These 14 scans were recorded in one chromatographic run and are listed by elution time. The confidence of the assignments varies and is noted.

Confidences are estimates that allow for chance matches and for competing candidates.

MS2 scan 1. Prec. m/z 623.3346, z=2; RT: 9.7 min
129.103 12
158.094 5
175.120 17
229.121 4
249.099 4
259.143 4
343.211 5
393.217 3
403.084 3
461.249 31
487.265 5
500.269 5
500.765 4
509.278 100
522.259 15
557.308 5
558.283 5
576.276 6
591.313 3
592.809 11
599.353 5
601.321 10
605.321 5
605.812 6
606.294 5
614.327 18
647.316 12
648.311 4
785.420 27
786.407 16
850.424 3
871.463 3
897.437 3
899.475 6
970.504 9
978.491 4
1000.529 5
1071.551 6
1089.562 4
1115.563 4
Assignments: 175.120 y1, 461.249 y5, 576.276 y6, 647.316 y7, 509.278 y10^2+, 229.121 b2, 599.353 b5, 785.420 b7, 393.217 b7^2+, 899.475 b9, 970.504 b10, 1071.551 b11, 158.094 y1-17, 259.143 y2-17, 1000.529 y10-17, 500.269 y10-18^2+, 500.765 y10-17^2+, 1115.563 y11-17, 558.283 y11-17^2+, 614.327 precursor-18^2+
Assignment: LDTLRADGGATR
Chance of being right: 99%

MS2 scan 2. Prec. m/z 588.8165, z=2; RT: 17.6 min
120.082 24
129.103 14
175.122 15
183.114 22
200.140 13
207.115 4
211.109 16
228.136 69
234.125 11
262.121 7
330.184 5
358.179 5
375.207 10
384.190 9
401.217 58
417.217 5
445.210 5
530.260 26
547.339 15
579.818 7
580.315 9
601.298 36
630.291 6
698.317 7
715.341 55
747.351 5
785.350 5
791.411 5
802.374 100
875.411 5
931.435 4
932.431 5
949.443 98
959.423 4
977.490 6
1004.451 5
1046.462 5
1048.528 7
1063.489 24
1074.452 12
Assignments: 175.122 y1, 547.339 y4, 791.411 y6, 977.490 y7, 1048.528 y8, 200.140 b2, 630.291 b5, 183.114 b2-17, 120.082 imm(F)
Assignment: KAWEDPFKR
Chance of being right: 99%
Probable second peptide in the scan: LNFSNAEPER, 2+, precursor 588.79. Ions: 228.136 b2, 375.207 b3, 401.217 y3, 530.260 y4, 601.298 y5, 715.341 y6, 802.374 y7, 949.443 y8, 1063.489 y9

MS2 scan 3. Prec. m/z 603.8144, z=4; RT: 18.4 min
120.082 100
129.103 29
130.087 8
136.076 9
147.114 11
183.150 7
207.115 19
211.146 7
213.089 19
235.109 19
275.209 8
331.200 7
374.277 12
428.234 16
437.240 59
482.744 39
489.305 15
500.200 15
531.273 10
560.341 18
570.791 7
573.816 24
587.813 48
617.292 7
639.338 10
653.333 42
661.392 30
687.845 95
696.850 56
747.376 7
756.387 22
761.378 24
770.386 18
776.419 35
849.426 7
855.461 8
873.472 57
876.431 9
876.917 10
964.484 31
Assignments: 147.114 y1, 275.209 y2, 374.277 y3, 489.305 y4, 560.341 y5, 661.392 y6, 331.200 y6^2+, 776.419 y7, 873.472 y8, 437.240 y8^2+, 235.109 b2, 964.484 b8, 482.744 b8^2+, 531.273 b9^2+, 587.813 b10^2+, 653.333 b11^2+, 696.850 b12^2+, 770.386 b13^2+, 876.431 b15^2+, 129.103 y1-18, 130.087 y1-17, 855.461 y8-18, 428.234 y8-18^2+, 687.845 b12-18^2+, 761.378 b13-18^2+, 207.115 a2, 183.150 PL-28 internal, 211.146 PL internal, 213.089 DP internal, 500.200 PDTAD internal, 120.082 imm(F), 136.076 imm(Y)
Assignment: AYIAHRHDPLMSFPDTADVKK
Chance of being right: 99%

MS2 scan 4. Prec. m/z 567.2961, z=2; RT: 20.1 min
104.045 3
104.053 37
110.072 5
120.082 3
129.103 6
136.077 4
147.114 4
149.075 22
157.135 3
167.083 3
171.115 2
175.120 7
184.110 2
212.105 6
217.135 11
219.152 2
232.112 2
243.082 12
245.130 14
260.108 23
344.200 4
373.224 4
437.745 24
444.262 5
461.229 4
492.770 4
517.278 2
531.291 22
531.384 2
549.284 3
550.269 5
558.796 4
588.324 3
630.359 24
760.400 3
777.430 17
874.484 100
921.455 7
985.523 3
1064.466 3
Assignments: 175.120 y1, 373.224 y3, 444.262 y4, 531.291 y5, 630.359 y6, 777.430 y7, 874.484 y8, 437.745 y8^2+, 260.108 b2, 760.400 y7-17, 985.523 y9-17, 492.770 y9-18^2+, 243.082 b2-17, 232.112 a2, 217.135 PF-28 internal, 245.130 PF internal, 344.200 PFV internal, 104.053 imm(M), 120.082 imm(F)
Assignment: MQPFVSAPTR
Chance of being right: 99%

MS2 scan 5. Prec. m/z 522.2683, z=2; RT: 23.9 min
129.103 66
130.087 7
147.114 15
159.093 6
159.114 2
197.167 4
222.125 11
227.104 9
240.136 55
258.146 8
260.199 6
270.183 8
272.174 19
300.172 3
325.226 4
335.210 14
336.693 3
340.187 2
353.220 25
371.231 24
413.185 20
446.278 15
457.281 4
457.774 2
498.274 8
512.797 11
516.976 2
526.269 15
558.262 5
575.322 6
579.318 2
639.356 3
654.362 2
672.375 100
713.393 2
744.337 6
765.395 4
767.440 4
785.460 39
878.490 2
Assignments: 272.174 y2, 558.262 y5, 744.337 y6, 159.114 a2, 159.093 imm(W)
Assignment: VSLWGNDPR
Chance of being right: 90%
Probable second peptide in the scan: EKLPEWLK, 2+, precursor 521.80. Ions: 147.114 y1, 258.146 b2, 260.199 y2, 371.231 b3, 446.278 y3, 575.322 y4, 672.375 y5, 785.460 y6

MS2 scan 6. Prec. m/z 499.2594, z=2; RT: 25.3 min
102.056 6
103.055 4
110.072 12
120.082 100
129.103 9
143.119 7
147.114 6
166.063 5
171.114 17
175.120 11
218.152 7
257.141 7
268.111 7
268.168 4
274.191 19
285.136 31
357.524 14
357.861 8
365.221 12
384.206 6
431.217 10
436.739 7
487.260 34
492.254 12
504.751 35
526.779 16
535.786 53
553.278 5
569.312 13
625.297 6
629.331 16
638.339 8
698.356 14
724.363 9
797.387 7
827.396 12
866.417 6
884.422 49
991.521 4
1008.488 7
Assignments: 147.114 y1, 218.152 y2, 365.221 y3, 569.312 y5, 698.356 y6, 827.396 y7, 884.422 y8, 171.114 b2, 129.103 y1-18, 866.417 y8-18, 143.119 a2, 102.056 imm(E), 120.082 imm(F)
Assignment: LGEEGFFAK
Chance of being right: 90%

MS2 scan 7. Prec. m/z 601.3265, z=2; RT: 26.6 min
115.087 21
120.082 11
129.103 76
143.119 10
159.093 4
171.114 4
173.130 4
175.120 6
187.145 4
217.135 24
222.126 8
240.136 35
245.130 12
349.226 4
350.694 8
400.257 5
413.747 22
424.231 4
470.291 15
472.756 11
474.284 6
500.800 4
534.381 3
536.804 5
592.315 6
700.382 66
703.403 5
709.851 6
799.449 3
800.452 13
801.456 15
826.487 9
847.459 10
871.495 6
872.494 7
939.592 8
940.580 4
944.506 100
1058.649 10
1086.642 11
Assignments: 175.120 y1, 474.284 y3, 700.382 y5, 350.694 y5^2+, 847.459 y6, 424.231 y6^2+, 944.506 y7, 472.756 y7^2+, 536.804 y8^2+, 240.136 b2-18, 592.315 precursor-18^2+, 217.135 PF-28 internal, 245.130 PF internal, 120.082 imm(F), 159.093 imm(W)
Assignment: EKPFPEIWR
Chance of being right: 99%

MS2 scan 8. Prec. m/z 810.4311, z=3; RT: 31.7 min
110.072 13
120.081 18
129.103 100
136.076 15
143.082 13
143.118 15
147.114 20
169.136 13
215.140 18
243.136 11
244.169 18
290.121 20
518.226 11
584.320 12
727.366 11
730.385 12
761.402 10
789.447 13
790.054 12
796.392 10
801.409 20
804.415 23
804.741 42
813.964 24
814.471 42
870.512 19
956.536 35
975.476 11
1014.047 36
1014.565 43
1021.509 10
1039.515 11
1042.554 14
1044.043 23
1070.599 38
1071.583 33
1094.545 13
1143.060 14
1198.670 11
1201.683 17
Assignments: 147.114 y1, 244.169 y2, 1070.599 y11, 1198.670 y12, 813.964 y16^2+, 870.512 y17^2+, 956.536 y19^2+, 1014.047 y20^2+, 143.082 b2, 290.121 b3, 518.226 b5, 129.103 y1-18, 804.415 precursor-18^3+, 804.741 precursor-17^3+, 120.081 imm(F), 814.471 y16^2+ isotope
Assignment: AAM[+15.9949]LDGDLPAFLKGVESGKTPAPK
Chance of being right: 90%

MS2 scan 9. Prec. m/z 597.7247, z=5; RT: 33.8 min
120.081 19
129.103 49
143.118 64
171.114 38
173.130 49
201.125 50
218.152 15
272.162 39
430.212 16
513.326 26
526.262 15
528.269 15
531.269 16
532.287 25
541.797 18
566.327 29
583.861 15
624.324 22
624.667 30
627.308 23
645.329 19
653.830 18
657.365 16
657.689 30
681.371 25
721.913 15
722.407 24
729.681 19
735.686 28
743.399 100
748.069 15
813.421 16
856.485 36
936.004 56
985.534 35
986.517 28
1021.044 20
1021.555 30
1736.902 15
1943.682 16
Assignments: 218.152 y2, 743.399 y7, 856.485 y8, 566.327 y10^2+, 721.913 y13^2+, 936.004 y17^2+, 624.324 y17^3+, 985.534 y18^2+, 657.365 y18^3+, 1021.044 y19^2+, 171.114 b2, 272.162 b3, 645.329 b7, 748.069 b22^3+, 129.103 y1-18, 201.125 y2-17, 526.262 b6-18, 627.308 b7-18, 813.421 b9-18, 143.118 a2, 120.081 imm(F)
Assignment: VATTGNTVSLAVGFSHPVDFKLPEGIEAK
Chance of being right: 90%

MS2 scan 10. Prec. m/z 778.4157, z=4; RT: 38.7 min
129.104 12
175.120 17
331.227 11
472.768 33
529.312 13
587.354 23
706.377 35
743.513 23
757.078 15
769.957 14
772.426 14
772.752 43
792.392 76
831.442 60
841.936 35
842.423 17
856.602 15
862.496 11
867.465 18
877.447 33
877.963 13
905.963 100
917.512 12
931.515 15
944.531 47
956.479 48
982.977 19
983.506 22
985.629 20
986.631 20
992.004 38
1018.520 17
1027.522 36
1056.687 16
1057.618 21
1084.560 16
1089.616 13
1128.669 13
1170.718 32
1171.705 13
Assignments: 175.120 y1, 587.354 y5, 706.377 y13^2+, 792.392 y15^2+, 841.936 y16^2+, 877.447 y17^2+, 905.963 y18^2+, 956.479 y19^2+, 992.004 y20^2+, 1027.522 y21^2+, 831.442 b7, 944.531 b8, 472.768 b8^2+, 1057.618 b9, 529.312 b9^2+, 1128.669 b10, 983.506 y20-17^2+, 1018.520 y21-18^2+
Assignment: MRLTLSEILAATGAVGDVGERGNPDIEAVR
Chance of being right: 90%

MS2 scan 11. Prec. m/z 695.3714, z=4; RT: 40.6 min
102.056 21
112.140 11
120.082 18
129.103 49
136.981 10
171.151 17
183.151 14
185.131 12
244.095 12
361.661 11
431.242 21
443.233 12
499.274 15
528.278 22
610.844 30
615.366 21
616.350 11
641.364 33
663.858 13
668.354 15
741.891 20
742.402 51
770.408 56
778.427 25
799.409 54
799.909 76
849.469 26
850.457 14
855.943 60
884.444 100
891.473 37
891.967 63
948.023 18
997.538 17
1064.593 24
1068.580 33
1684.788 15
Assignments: 431.242 y4, 615.366 y6, 778.427 y7, 849.469 y8, 1064.593 y10, 610.844 y12^2+, 668.354 y13^2+, 741.891 y14^2+, 799.409 y15^2+, 855.943 y16^2+, 891.473 y17^2+, 948.023 y18^2+, 528.278 b4, 641.364 b5, 770.408 b6, 884.444 b7, 997.538 b8, 499.274 b8^2+, 1068.580 b9, 799.909 b14-17^2+, 185.131 LA internal, 244.095 EN internal, 102.056 imm(E), 120.082 imm(F), 891.967 y17^2+ isotope
Assignment: RLEELENLALDFDGVSKAYAIQAGR
Chance of being right: 99%

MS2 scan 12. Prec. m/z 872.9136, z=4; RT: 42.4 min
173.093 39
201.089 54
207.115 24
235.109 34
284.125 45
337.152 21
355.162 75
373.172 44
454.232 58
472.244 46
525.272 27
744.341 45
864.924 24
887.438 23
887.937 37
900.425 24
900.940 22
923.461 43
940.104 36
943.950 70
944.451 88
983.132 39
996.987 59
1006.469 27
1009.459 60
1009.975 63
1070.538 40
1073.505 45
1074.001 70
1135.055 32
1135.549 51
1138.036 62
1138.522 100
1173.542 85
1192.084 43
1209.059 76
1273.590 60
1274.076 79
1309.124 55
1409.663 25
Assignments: 744.341 y13^2+, 864.924 y15^2+, 900.425 y16^2+, 943.950 y17^2+, 1009.459 y18^2+, 1073.505 y19^2+, 1138.036 y20^2+, 1173.542 y21^2+, 1209.059 y22^2+, 1273.590 y23^2+, 1309.124 y24^2+, 1006.469 y28^3+, 201.089 b2, 373.172 b4, 472.244 b5, 284.125 b3-18, 355.162 b4-18, 454.232 b5-18, 525.272 b6-18, 173.093 a2, 944.451 y17^2+ isotope, 1074.001 y19^2+ isotope
Assignment: EATAVAESLAEAAEQMSAQIGHSTEGMEEQRAR
Chance of being right: 90%

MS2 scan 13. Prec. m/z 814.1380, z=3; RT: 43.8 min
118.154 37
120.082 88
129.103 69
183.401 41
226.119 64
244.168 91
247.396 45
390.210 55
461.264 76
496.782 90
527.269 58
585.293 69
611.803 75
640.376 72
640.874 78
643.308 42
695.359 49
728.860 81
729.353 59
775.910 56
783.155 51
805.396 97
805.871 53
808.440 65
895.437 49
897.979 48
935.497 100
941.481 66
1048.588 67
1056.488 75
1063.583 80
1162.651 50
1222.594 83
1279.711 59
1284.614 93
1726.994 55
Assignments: 244.168 y2, 1279.711 y12, 640.376 y12^2+, 390.210 b8^2+, 935.497 b10, 1048.588 b11, 129.103 y1-18, 640.874 y12^2+ isotope
Assignment: SLAAHLDAVGLLPQAEAAELLLPK
Chance of being right: 60%

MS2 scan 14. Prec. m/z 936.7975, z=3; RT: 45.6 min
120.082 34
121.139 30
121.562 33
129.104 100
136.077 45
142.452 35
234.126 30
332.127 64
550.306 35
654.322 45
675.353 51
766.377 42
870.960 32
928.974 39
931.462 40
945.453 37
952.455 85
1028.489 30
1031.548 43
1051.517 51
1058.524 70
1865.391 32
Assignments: 550.306 y5, 766.377 y7, 952.455 y8, 1051.517 y9, 654.322 b6, 945.453 b9, 1058.524 b10, 675.353 b12^2+, 928.974 b16^2+, 129.104 y1-18, 120.082 imm(F), 136.077 imm(Y)
Assignment: DRLPGDFSGLKYFNFVWTDFQGAK
Chance of being right: 90%

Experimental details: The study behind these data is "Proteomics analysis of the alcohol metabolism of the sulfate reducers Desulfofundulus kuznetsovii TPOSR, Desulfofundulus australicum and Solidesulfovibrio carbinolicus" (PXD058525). Label-free proteomics of sulfate-reducing bacteria grown on different alcohols as electron donors, with lactate as a non-alcohol control, to identify the alcohol dehydrogenases and aldehyde oxidoreductases used. Desulfofundulus kuznetsovii TPOSR was grown on methanol, ethanol, propanediols, butanol, pentanol and heptanol, with and without cobalt and vitamin B12. Desulfofundulus australicum and Solidesulfovibrio carbinolicus were grown on methanol, ethanol and lactate, in biological triplicates. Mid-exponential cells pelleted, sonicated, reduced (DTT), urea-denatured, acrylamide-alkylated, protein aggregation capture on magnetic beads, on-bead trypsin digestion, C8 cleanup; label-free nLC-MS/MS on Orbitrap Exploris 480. Recorded for this sample: material: cells; genotype: wild type; treatment: electron donor: ethanol; dose: 20 mM; medium: sulfate basal medium with cobalt and vitamin B12; time: mid-exponential phase. Enzyme used for proteolysis: trypsin. Instrument: Orbitrap Exploris 480; fragmentation: HCD.